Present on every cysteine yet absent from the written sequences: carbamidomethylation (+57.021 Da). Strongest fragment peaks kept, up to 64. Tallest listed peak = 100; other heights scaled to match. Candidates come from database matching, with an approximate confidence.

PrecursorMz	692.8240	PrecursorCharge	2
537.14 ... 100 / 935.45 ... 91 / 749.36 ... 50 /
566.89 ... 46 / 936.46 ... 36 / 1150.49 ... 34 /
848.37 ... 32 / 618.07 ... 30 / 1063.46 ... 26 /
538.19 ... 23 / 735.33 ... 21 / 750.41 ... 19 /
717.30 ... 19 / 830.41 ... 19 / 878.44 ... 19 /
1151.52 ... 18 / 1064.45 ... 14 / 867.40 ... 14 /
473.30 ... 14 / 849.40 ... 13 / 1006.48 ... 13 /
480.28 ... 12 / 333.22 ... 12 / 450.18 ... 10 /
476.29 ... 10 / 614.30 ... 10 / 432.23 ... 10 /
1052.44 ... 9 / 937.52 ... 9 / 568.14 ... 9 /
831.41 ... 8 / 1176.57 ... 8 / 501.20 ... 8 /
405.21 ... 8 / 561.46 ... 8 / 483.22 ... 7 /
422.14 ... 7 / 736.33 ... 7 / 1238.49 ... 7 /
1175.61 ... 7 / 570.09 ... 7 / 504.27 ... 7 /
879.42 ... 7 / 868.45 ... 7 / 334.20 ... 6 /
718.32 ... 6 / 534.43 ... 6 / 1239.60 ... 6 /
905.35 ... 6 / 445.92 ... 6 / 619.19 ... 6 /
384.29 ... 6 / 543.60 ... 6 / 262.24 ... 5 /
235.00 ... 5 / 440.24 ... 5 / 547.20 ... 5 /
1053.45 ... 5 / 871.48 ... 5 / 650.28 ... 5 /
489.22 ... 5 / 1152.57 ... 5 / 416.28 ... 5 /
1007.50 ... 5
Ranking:
* AYSGAGEVLGM(+15.99)ADK (prob. 99%)
Modified residues: oxidation on M11
Molecular formula: C58H93N15O22S
Error: -0.4 ppm
Intensity explained: 76%
Backbone bonds with an ion: 12 of 13
Measured neutral mass: 1383.633 Da
Residues the ladder does not order: A1-Y2
Identified fragments: y5 at 537.14 | y9 at 935.45 | y7 at 749.36 | y12-H2O++ at 566.89 | y9 isotope at 936.46 | y12 at 1150.49 | b9 at 848.37 | y11 at 1063.46 | y5 isotope at 538.19 | b8 at 735.33 | y7 isotope at 750.41 | b8-H2O at 717.30 | b9-H2O at 830.41 | y8 at 878.44 | y12 isotope at 1151.52 | y11 isotope at 1064.45 | b9 isotope at 849.40 | y10 at 1006.48 | y4 at 480.28 | y3 at 333.22 | b5 at 450.18 | b5-H2O at 432.23 | b11 at 1052.44 | b9-H2O isotope at 831.41 | a5 at 422.14 | b8 isotope at 736.33 | b13 at 1238.49 | y8 isotope at 879.42 | b13 isotope at 1239.60 | b10 at 905.35 | y2 at 262.24 | b2 at 235.00 | b11 isotope at 1053.45 | y6 at 650.28 | b6-H2O at 489.22 | y10 isotope at 1007.50

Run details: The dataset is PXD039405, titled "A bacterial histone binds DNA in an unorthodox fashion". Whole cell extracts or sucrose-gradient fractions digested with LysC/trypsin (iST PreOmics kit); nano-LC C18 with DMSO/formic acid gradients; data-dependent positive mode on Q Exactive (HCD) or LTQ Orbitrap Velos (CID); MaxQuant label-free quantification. Recorded for this sample: organism: Bdellovibrio bacteriovorus; material: cells; extract: sucrose gradient top fraction (soluble cytosolic proteins); method: LTQ Orbitrap Velos, CID, 120 min stepped gradient. Proteins were cut into peptides with trypsin. The experiment used CID for fragmentation. MS2 resolution: low (0.5 m/z tolerance).